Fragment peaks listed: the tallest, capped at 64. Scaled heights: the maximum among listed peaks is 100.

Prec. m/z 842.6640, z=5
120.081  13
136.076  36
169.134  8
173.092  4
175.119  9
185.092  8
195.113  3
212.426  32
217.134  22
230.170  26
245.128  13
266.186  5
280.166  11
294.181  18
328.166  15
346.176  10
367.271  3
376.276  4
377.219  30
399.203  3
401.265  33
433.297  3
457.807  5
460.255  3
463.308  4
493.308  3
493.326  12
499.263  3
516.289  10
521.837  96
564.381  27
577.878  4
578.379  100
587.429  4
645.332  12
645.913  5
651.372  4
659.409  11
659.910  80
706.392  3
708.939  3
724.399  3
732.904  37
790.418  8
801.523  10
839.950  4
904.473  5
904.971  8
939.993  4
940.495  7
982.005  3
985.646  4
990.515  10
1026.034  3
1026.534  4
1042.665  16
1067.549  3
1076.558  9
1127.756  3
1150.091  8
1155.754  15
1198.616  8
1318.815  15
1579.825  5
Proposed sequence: [TMT6plex]-K[TMT6plex]VDIAGIYPPVTTPFTATAEVDYGK[TMT6plex]LEENLNR (high, 99%)
Chemical formula: C183[13C]12H309N42[15N]3O57 | Calculated mass: 4208.2978 Da | Explained intensity: 81% | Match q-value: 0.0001 | Protein's organism: Mus musculus | Measured neutral mass: 4208.284 Da | Residues whose order the peaks leave open: V2-D3, P9-T13, G24-E27, N29-N31
What each peak is: 175.119 is y1+ | 516.289 is y4+ | 645.332 is y5+ | 651.372 is y9++ | 732.904 is y10++ | 1579.825 is y11+ | 790.418 is y11++ | 839.950 is y12++ | 904.473 is y13++ | 939.993 is y14++ | 990.515 is y15++ | 1026.034 is y16++ | 1076.558 is y17++ | 1150.091 is y18++ | 1198.616 is y19++ | 587.429 is b1+ | 801.523 is b3+ | 401.265 is b3++ | 457.807 is b4++ | 985.646 is b5+ | 493.326 is b5++ | 1042.665 is b6+ | 521.837 is b6++ | 1155.754 is b7+ | 578.379 is b7++ | 1318.815 is b8+ | 659.910 is b8++ | 499.263 is y4-NH3+ | 982.005 is y15-NH3++ | 1067.549 is y17-H2O++ | 1127.756 is a7+ | 173.092 is int(TA) | 195.113 is int(PP) | 217.134 is int(PF-CO) | 245.128 is int(PF) | 294.181 is int(PPV) | 328.166 is int(TPF-H2O) | 346.176 is int(TPF) | 120.081 is imm(F) | 136.076 is imm(Y) | 230.170 is cleaved tag | 904.971 is y13++ iso1 | 940.495 is y14++ iso1 | 1026.534 is y16++ iso1

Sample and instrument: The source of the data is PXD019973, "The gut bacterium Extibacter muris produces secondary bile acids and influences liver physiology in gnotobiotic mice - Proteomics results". Sample origin: Mus musculus. Sample conditions: material: liver. Digestion was done with trypsin. Mass spectrometer used: Q Exactive HF.